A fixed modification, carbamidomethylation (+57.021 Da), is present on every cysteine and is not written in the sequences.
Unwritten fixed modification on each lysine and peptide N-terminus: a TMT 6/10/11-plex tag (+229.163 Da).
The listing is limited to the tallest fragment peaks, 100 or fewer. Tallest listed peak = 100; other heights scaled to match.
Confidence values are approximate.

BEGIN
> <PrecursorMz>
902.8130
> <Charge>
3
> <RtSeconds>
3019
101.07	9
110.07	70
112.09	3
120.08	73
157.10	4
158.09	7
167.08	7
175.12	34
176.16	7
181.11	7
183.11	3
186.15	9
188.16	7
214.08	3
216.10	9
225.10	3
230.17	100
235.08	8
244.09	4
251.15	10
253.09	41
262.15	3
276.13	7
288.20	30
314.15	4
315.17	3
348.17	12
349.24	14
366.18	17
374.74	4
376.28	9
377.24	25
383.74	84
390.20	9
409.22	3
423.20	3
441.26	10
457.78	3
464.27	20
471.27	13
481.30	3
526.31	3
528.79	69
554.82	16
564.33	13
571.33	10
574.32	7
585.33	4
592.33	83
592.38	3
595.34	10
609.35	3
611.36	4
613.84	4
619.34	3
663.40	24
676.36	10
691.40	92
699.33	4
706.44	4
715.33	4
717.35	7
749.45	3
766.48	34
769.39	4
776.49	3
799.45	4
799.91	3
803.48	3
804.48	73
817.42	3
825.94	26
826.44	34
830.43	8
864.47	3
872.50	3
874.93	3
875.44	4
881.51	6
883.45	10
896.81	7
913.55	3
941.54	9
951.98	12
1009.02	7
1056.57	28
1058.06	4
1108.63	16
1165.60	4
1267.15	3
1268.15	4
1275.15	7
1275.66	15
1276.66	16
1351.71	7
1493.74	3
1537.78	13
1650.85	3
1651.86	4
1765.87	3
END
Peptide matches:
- FSQVLHDIGENEGGIDKFSR (confidence 0.99)
Modifications: only the fixed ones | Theoretical neutral mass: 2705.4179 Da | Error: -0.3 ppm | Bonds covered: 18 of 19 | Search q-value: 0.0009 | Residues the ladder does not order: G14-I15
Identified fragments: 101.07: Q immonium | 110.07: H immonium | 112.09: R-NH3 immonium | 120.08: F immonium | 158.09: y1-NH3 | 175.12: y1 | 216.10: int(SQ) | 225.10: int(HD-CO) | 230.17: cleaved tag | 244.09: int(EN) | 251.15: int(LH) | 253.09: int(HD) | 262.15: y2 | 315.17: int(SQV) | 349.24: a1 | 366.18: int(LHD) | 374.74: y4-H2O++ | 377.24: b1 | 383.74: y4++ | 409.22: y3 | 423.20: int(HDIG) | 441.26: y5++ | 464.27: b2 | 471.27: b6++ | 526.31: y7++ | 528.79: b7++ | 554.82: y8++ | 564.33: a3 | 574.32: b3-H2O | 585.33: b8++ | 592.33: b3 | 613.84: b9++ | 619.34: y9++ | 663.40: a4 | 676.36: y10++ | 691.40: b4 | 749.45: y4-NH3 | 766.48: y4 | 769.39: y12++ | 776.49: a5 | 799.91: b12++ | 804.48: b5 | 817.42: y13-NH3++ | 825.94: y13++ | 826.44: y13++ isotope | 864.47: y5-NH3 | 874.93: y14-NH3++ | 881.51: y5 | 883.45: y14++ | 896.81: p-H2O+++ | 913.55: a6 | 941.54: b6 | 951.98: y15++ | 1056.57: b7 | 1058.06: y17++ | 1108.63: y8 | 1165.60: y19++ | 1351.71: y10 | 1537.78: y12

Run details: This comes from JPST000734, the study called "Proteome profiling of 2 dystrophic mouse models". Organism: Mus musculus. Conditions of this sample: strain: C57BL/6 background; material: tibialis anterior muscle; health: mixed: healthy and Duchenne muscular dystrophy models; multiplexed genotypes: wild type, mdx, mdx52 (3 mice each); fraction: IEF fraction 72. The protein sample was treated with trypsin for digestion. The instrument was Q Exactive, and the fragmentation method was HCD.